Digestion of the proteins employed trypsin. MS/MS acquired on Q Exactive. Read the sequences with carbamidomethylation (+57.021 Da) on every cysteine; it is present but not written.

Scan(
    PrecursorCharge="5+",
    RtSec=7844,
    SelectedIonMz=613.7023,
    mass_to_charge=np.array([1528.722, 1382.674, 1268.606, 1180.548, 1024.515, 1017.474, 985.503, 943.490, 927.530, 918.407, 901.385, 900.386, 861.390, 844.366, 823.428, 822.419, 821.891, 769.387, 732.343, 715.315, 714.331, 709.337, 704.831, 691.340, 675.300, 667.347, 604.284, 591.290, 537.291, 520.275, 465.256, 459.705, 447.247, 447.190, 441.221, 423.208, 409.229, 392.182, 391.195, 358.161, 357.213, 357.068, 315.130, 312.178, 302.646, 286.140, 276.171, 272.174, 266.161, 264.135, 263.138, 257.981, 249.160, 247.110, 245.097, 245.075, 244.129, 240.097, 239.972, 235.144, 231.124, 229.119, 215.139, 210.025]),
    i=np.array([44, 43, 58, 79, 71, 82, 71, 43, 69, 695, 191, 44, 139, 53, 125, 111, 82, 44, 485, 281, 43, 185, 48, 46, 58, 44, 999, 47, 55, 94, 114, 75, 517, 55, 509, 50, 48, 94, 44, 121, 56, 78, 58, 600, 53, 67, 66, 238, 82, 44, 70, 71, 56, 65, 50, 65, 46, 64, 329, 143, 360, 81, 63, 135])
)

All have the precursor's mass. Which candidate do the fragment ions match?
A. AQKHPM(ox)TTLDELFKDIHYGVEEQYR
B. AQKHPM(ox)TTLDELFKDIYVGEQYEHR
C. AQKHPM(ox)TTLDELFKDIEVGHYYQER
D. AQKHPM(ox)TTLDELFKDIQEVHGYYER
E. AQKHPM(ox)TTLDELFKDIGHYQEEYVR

The peptide is AQKHPM(ox)TTLDELFKDIYVGEQYEHR (B).

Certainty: confident
Explained peaks:
604.284 → y4
918.407 → y7
312.178 → y2
447.247 → b4-H2O
441.221 → y3
732.343 → y5
715.315 → y5-NH3
901.385 → y7-NH3
709.337 → b6
235.144 → internal-YV-CO
861.390 → y6
358.161 → y5-NH3++
465.256 → b4
520.275 → internal-KDIY
392.182 → internal-DIY
1017.474 → y8
266.161 → internal-KH
229.119 → internal-LD
1180.548 → y9
459.705 → y7++
1024.515 → b9
263.138 → internal-YV
286.140 → internal-VGE
276.171 → internal-FK
245.075 → internal-DE
215.139 → internal-TL
315.130 → internal-GEQ
1268.606 → b11
675.300 → internal-PM(ox)TTLD
357.213 → internal-KDI
447.190 → internal-PM(ox)TT
844.366 → y6-NH3
302.646 → y4++
423.208 → y3-H2O
245.097 → internal-PM(ox)
704.831 → y11++
591.290 → b15+++
691.340 → b12++
244.129 → internal-KD
900.386 → y7-H2O
391.195 → internal-FKD
1528.722 → b13
714.331 → y5-H2O